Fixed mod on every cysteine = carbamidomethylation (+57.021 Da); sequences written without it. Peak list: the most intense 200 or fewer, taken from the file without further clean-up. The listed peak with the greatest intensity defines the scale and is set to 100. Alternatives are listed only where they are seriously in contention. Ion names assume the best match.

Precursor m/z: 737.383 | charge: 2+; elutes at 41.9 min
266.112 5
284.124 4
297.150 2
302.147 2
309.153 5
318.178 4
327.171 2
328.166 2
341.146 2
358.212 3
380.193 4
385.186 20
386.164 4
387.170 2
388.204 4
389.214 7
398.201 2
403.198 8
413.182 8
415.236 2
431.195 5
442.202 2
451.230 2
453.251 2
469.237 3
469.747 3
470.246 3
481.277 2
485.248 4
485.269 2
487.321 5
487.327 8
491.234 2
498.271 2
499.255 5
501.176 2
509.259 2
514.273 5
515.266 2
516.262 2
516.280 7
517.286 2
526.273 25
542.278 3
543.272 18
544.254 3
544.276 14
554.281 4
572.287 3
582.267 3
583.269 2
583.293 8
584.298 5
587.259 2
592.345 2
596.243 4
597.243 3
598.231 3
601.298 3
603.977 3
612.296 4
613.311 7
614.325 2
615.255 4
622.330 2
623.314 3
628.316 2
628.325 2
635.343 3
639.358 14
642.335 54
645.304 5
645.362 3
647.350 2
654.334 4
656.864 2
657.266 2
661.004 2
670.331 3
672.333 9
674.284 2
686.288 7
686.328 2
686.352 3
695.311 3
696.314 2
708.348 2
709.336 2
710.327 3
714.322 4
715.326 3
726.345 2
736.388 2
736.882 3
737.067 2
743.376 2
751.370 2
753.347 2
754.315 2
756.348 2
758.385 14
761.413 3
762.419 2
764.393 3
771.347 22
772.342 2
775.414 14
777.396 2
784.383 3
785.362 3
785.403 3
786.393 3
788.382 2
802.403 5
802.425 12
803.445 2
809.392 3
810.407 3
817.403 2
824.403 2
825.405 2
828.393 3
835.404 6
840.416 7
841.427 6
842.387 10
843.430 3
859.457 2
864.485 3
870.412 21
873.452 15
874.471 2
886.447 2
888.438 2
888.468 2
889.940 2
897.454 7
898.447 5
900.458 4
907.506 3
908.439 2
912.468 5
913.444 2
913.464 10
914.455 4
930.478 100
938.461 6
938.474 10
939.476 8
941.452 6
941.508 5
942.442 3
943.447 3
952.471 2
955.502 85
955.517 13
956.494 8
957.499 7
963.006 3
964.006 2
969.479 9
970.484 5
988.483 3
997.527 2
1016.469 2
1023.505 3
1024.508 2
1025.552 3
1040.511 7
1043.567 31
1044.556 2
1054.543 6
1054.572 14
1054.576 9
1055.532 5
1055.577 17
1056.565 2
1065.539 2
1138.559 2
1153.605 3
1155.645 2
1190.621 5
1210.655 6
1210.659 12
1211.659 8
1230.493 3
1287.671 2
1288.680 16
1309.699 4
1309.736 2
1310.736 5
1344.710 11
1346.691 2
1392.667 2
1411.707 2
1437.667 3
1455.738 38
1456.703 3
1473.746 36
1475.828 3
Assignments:
m/z 930.478: y9+
m/z 1473.746: parent+
m/z 1043.567: y10+
m/z 526.273: y5+
m/z 543.272: b10++
m/z 873.452: y8+
m/z 639.358: y6+
m/z 802.425: y7+
m/z 1344.710: y13+
m/z 913.464: y9-NH3+
m/z 672.333: b7+
m/z 583.293: b6-H2O+
m/z 403.198: a4+
m/z 413.182: b4-H2O+
m/z 389.214: y4+
m/z 835.404: b8+
m/z 266.112: b3-H2O+
m/z 431.195: b4+
m/z 584.298: b6-H2O+ 13C
m/z 1190.621: y11+
m/z 284.124: b3+
m/z 318.178: y3+
m/z 485.248: int. AYIH
m/z 654.334: b7-H2O+
m/z 358.212: int. PFL
m/z 785.403: y7-NH3+
m/z 601.298: b6+
m/z 622.330: y6-NH3+
m/z 415.236: int. GPFL
m/z 817.403: b8-H2O+
m/z 1287.671: y12+
m/z 302.147: int. GPF
m/z 1138.559: b11-H2O+
Suggested sequence: EGPFLGAYIHAGNK [0.99]
Mods: none
Molecular formula: C68H100N18O19
Calculated monoisotopic mass: 1472.7412 Da
Bond coverage: 11 of 13
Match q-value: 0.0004
Taxon: Chryseobacterium nematophagum
Measured neutral mass: 1472.751 Da
Cleavage: one end was not made by the enzyme

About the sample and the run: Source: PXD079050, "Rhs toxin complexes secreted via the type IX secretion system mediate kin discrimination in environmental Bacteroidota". Sample species: Chryseobacterium nematophagum. Sample conditions: material: culture supernatant (secreted proteins); genotype: wild type; time: overnight culture; extract: TCA precipitation. The proteins were cleaved with trypsin. Measured on timsTOF HT.